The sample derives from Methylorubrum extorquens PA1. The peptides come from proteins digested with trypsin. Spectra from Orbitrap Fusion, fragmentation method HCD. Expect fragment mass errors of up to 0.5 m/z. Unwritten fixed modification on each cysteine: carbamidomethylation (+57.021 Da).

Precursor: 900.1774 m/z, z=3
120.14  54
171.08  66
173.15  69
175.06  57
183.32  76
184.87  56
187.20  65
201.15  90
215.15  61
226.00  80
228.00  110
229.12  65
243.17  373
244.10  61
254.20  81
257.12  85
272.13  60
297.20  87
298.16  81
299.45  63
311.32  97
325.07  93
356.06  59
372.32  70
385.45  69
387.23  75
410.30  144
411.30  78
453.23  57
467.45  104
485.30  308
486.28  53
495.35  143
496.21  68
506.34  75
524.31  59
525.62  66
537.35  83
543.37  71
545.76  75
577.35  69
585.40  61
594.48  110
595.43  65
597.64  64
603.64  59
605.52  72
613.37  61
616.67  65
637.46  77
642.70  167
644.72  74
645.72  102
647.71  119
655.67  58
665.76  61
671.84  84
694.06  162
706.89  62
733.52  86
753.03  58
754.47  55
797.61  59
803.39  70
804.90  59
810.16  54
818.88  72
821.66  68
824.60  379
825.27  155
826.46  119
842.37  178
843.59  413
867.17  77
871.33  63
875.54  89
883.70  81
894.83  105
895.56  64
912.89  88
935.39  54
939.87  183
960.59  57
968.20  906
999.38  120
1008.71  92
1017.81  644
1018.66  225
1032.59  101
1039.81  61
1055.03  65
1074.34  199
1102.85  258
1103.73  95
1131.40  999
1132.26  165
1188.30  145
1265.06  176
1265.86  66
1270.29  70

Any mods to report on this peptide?
None to report.

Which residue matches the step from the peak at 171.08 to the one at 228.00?
A gap of 56.92 fits glycine (G), residue mass 57.02.

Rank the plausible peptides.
{"VAGPIGGIVGGAVGGAVGGVNGVLGIDPGRR": 0.99}

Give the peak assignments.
{"y26 2+": 1131.40, "y22 2+": 968.20, "y23 2+": 1017.81, "y29 3+": 843.59, "y28 3+": 824.60, "y4 2+": 243.17, "y4": 485.30, "y25 2+": 1102.85, "y24 2+": 1074.34, "y21 2+": 939.87, "y29 2+": 1265.06, "a5": 410.30, "b6": 495.35, "b3": 228.00, "y22 3+": 645.72, "b4": 325.07, "y23-H2O 2+": 1008.71, "y19 2+": 875.54, "a4": 297.20, "y15 2+": 733.52, "y8": 883.70, "b2": 171.08, "y17 2+": 797.61, "y1": 175.06, "y4 isotope": 486.28}

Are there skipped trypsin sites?
Yes, 1: after R30.

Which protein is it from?
Uncharacterized protein (BK022_14800, A0A1S1P2Z8), residues 41 to 71.